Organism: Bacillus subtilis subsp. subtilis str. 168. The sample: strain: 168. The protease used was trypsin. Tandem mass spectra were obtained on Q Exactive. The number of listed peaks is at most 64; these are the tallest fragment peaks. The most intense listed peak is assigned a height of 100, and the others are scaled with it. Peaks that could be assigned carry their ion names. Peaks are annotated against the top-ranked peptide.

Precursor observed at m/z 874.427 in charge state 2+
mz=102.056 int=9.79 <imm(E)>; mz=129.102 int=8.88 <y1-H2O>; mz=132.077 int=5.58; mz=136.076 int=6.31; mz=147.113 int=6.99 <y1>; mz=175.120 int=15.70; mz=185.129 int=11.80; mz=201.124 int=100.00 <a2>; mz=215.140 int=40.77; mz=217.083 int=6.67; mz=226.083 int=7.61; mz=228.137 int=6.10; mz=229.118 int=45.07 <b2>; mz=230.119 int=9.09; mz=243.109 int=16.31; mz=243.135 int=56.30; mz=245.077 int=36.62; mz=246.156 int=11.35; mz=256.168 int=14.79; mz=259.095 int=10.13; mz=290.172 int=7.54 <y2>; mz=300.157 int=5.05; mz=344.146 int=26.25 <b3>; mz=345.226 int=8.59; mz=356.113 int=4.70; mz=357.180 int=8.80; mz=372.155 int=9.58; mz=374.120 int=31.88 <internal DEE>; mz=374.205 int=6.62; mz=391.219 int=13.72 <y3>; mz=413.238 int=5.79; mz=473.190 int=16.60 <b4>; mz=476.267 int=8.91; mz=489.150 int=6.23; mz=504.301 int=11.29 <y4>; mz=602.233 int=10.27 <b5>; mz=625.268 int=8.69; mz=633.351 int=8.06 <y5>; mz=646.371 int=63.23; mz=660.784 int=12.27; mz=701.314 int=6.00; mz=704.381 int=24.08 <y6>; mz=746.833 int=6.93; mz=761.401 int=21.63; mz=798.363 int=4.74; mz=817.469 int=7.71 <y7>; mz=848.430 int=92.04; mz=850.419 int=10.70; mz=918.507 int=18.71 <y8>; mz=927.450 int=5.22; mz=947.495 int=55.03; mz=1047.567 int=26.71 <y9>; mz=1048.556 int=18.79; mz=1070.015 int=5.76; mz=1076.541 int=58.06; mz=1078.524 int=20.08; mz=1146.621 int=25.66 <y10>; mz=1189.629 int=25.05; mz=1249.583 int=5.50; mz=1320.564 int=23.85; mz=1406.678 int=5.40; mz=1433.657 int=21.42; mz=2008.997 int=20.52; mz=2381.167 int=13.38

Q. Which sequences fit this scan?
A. {"DIDEEVETLAELTE[Methyl]K": "fairly high, 90%"}

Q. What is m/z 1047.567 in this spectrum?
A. m/z 1047.567 = y9; the last 9 residues (ETLAELTEK), charge 1+.

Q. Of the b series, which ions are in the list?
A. b2, b3, b4 and b5.